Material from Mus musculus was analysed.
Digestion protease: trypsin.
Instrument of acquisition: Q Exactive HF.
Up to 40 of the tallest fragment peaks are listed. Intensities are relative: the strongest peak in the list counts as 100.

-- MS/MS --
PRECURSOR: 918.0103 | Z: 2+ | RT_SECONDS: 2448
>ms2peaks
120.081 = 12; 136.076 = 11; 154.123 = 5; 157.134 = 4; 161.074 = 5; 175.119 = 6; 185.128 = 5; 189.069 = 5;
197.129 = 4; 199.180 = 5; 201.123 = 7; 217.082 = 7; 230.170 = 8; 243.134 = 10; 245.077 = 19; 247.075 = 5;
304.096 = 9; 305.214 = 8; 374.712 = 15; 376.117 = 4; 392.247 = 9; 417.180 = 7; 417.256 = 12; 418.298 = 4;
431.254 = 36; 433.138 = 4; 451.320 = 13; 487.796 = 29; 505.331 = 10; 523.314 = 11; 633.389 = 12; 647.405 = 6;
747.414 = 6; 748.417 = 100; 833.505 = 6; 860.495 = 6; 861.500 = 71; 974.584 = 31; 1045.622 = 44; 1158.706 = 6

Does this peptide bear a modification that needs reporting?
Yes, namely a TMTpro tag on the N-terminus.

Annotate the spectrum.
mz,ion
392.25,b1
505.33,b2
633.39,b3
748.42,b4
861.50,b5
974.58,b6
1045.62,b7
1158.71,b8
243.13,y2-H2O
833.51,a5
157.13,int(IA-CO)
161.07,int(GM-CO)
185.13,int(IA)
189.07,int(GM)
217.08,int(DE-CO)
245.08,int(DE)
247.08,int(MD)
304.10,int(GMD)
376.12,int(MDE)
417.18,int(LGMD)
433.14,int(GMDE)
305.21,intact tag

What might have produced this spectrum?
- [TMTpro]-SLQDIIAILGMDEL, secure

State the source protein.
ATP synthase F(1) complex catalytic subunit beta, mitochondrial (Atp5f1b, P56480), residues 433 to 446.